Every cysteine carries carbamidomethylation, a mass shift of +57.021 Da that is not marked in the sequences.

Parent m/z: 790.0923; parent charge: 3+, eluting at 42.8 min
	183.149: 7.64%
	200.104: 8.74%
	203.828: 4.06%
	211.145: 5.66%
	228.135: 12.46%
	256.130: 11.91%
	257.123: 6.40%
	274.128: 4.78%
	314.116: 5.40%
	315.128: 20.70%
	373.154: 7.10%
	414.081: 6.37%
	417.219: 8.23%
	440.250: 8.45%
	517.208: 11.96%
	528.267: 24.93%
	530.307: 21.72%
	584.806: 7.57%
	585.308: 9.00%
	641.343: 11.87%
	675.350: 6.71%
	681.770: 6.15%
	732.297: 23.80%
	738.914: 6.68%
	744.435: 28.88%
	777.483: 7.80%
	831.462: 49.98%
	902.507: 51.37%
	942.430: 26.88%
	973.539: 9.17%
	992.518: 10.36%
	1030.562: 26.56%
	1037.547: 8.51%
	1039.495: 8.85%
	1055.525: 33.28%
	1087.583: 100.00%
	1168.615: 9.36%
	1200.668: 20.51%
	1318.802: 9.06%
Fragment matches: 1087.583 y11+ | 902.507 y8+ | 831.462 y7+ | 1055.525 b10+ | 744.435 y6+ | 942.430 b9+ | 1030.562 y10+ | 732.297 b7+ | 530.307 y4+ | 315.128 b3+ | 1200.668 y12+ | 228.135 int. LGG | 517.208 b5+ | 1168.615 b11+ | 973.539 y9+ | 200.104 int. AQ | 417.219 y3+ | 183.149 int. PI-CO | 257.123 int. GGAA | 211.145 int. PI
Proposed peptide: N[Deamidated]AQMAQSPILLLGGAASTLLQNR
Confidence: 0.70
Other possibilities: NAQ[Deamidated]MAQSPILLLGGAASTLLQNR (prob. 0.25)
These differ only in where the modification sits.
From protein: 2-hydroxyacyl-CoA lyase 2 (ILVBL, A1L0T0); Protein positions: 135-157; Observed mass: 2367.255 Da

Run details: Organism(s): Homo sapiens. The experiment used HCD for fragmentation.